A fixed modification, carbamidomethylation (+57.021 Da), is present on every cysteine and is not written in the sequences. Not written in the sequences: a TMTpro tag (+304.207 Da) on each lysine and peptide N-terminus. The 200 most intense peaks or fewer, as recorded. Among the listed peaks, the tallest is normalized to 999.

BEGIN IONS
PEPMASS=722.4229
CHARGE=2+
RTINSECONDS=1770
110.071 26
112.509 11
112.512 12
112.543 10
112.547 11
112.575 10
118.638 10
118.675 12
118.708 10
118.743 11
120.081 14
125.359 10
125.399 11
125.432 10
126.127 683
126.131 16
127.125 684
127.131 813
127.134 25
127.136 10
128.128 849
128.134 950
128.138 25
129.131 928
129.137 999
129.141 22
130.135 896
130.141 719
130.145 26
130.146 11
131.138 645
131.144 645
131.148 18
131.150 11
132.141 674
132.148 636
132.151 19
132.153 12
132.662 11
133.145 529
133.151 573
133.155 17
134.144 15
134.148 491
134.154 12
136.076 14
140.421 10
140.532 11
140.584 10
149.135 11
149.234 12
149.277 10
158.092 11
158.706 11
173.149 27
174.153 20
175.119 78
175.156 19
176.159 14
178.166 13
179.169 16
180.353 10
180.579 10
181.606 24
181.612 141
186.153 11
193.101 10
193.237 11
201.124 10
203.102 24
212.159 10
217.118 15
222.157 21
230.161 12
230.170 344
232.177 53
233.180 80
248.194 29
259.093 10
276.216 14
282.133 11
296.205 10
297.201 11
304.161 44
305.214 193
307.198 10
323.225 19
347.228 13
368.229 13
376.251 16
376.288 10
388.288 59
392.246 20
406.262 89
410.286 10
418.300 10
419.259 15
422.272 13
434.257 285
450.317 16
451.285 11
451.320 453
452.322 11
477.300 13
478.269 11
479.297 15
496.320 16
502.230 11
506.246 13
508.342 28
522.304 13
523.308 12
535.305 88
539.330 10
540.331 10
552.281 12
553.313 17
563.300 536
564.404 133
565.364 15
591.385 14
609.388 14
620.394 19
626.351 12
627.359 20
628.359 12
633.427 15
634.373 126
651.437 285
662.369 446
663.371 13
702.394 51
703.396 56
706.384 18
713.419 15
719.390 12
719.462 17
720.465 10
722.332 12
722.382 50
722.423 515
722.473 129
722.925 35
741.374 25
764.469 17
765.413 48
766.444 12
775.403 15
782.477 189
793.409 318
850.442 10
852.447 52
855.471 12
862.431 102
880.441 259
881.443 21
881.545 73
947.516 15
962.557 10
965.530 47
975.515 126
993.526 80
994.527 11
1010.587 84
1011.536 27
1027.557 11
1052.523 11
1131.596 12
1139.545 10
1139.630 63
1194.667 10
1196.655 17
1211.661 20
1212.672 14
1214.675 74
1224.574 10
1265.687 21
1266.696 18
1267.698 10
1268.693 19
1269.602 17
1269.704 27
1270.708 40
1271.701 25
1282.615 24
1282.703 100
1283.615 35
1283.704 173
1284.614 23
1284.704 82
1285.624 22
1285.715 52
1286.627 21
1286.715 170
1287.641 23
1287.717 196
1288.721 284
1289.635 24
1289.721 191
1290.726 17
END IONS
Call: EEVMSLK (confident, 99%)
Modifications: only the fixed ones | Molecular formula: C51[13C]14H112N10[15N]4O19S | Mass error: +0.9 ppm | Explained intensity: 80% | Bonds covered: 6 of 6 | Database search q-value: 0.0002 | Protein: Protein FAM76B (FAM76B, Q5HYJ3) | Position in protein: 254-260 | Taxon: Homo sapiens | Precursor neutral mass: 1442.831 Da | Residues the ladder does not order: none
Marked peaks: 451.32 -> y1, 564.40 -> y2, 651.44 -> y3, 782.48 -> y4, 881.55 -> y5, 1010.59 -> y6, 434.26 -> b1, 563.30 -> b2, 662.37 -> b3, 793.41 -> b4, 880.44 -> b5, 993.53 -> b6, 633.43 -> y3-H2O, 764.47 -> y4-H2O, 775.40 -> b4-H2O, 862.43 -> b5-H2O, 975.52 -> b6-H2O, 406.26 -> a1, 535.31 -> a2, 634.37 -> a3, 765.41 -> a4, 852.45 -> a5, 965.53 -> a6, 713.42 -> prec-H2O²⁺, 722.42 -> prec²⁺, 201.12 -> int(SL), 305.21 -> intact tag, 126.13 -> tag reporter, 126.13 -> tag reporter, 127.13 -> tag reporter, 127.13 -> tag reporter, 127.13 -> tag reporter, 127.14 -> tag reporter, 128.13 -> tag reporter, 128.13 -> tag reporter, 128.14 -> tag reporter, 129.13 -> tag reporter, 129.14 -> tag reporter, 129.14 -> tag reporter, 130.14 -> tag reporter, 130.14 -> tag reporter, 130.15 -> tag reporter, 130.15 -> tag reporter, 131.14 -> tag reporter, 131.14 -> tag reporter, 131.15 -> tag reporter, 131.15 -> tag reporter, 132.14 -> tag reporter, 132.15 -> tag reporter, 132.15 -> tag reporter, 132.15 -> tag reporter, 133.15 -> tag reporter, 133.15 -> tag reporter, 133.16 -> tag reporter, 134.14 -> tag reporter, 134.15 -> tag reporter, 134.15 -> tag reporter, 452.32 -> y1 iso1, 663.37 -> b3 iso1, 722.93 -> prec²⁺ iso1, 881.44 -> b5 iso1, 994.53 -> b6 iso1

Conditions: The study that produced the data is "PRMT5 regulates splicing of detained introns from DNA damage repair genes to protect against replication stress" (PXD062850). The sample originates from Homo sapiens. Digestion of the proteins employed trypsin. Mass spectrometer: Orbitrap Eclipse. Fragmentation method: HCD.